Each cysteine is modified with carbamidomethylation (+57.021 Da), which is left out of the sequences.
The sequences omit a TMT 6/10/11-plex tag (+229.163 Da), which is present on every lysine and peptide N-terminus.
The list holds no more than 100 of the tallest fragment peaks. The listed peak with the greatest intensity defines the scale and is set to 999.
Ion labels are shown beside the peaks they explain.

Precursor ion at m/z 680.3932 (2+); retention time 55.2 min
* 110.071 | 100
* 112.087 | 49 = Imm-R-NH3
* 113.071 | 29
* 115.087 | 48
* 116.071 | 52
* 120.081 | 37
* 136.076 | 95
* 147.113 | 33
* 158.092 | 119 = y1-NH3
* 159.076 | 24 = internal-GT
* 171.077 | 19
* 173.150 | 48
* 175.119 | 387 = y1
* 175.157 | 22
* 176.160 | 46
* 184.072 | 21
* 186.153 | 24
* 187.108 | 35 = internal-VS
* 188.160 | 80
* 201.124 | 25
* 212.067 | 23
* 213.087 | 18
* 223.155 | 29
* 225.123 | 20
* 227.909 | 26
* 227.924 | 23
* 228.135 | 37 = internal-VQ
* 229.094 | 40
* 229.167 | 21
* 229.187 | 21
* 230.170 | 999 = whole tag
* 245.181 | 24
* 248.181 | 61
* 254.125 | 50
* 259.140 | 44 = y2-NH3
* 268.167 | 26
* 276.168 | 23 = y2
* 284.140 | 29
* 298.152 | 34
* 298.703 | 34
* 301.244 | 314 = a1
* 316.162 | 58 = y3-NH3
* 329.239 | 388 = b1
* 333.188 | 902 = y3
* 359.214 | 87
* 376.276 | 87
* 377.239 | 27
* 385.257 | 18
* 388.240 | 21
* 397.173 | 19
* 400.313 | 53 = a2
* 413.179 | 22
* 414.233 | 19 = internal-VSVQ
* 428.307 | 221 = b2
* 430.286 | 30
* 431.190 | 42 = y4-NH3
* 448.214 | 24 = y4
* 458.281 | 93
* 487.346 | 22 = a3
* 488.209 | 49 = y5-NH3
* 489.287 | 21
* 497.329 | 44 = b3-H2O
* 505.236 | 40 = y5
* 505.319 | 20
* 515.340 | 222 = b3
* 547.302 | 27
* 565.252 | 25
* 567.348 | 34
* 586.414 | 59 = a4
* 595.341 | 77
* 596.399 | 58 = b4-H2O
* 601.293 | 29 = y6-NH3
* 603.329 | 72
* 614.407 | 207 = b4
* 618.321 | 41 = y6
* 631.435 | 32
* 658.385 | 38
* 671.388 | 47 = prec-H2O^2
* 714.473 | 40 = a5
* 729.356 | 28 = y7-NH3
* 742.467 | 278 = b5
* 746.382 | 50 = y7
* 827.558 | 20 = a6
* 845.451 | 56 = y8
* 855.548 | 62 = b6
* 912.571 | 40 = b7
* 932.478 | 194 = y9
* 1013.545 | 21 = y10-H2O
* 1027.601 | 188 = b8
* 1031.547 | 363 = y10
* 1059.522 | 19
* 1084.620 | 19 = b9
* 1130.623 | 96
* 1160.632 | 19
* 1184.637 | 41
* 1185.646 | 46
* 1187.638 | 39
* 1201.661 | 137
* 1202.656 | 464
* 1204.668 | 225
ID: VVSVQLGDGTR 0.99
Modified residues: only the fixed ones
Calculated mass: 1358.7721 Da
Precursor mass error: -0.2 ppm
Cleavages seen: 10 of 10
From protein: Zinc finger protein 687 (ZNF687, Q8N1G0)
Organism: Homo sapiens
Neutral mass: 1358.772 Da
Order not fixed by the main ion series: none

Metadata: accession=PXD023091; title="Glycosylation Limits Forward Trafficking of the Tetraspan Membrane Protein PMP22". Organism: Homo sapiens. Experimental condition: strain: HEK293; material: cell lysate; treatment: anti-myc co-immunoprecipitation (PMP22 bait); extract: anti-myc immunoprecipitate; method: TMT 6-plex, MudPIT LC-MS/MS. Digestion enzyme: trypsin. Fragmented using HCD.